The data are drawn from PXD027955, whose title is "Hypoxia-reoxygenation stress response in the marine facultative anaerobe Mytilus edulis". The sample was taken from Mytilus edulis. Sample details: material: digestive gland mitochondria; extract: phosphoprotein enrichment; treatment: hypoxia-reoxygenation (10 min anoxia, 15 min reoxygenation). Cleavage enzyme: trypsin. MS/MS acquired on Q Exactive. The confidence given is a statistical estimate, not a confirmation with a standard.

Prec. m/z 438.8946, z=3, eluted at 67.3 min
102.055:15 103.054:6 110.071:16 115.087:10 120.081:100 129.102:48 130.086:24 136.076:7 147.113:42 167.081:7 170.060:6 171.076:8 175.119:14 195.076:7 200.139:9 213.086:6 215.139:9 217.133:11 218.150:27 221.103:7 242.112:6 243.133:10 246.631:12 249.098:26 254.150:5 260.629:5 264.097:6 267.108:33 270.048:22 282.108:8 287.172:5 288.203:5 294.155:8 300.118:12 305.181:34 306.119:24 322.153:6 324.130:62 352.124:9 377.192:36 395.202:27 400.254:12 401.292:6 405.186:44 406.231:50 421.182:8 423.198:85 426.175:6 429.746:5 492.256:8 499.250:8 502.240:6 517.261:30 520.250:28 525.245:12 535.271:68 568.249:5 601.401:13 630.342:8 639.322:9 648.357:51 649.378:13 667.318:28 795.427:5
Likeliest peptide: EHGVPFLETSAK [near certain, 99%]
Mass error: +0.3 ppm; Intensity explained: 76%; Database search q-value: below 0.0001; Protein: RAB10 (MEDL_33036, A0A8S3SSB2); Protein's organism: Mytilus edulis
Marked peaks:
immonium F 120.08
b4 423.20
y5 535.27
b3 324.13
y6 648.36
y4 406.23
y1-H2O 129.10
b4-H2O 405.19
y1 147.11
y3 305.18
b2 267.11
y5-H2O 517.26
b6 667.32
b5 520.25
a4 395.20
y2 218.15
b2-H2O 249.10
y1-NH3 130.09
b3-H2O 306.12
immonium H 110.07
a1 102.06
internal-LE 243.13
y2-H2O 200.14
a6 639.32
internal-LE-CO 215.14
a5 492.26
internal-HGV 294.16
y6-H2O 630.34
b5-H2O 502.24
y3-H2O 287.17
y7 795.43
internal-GVP 254.15
b5++ 260.63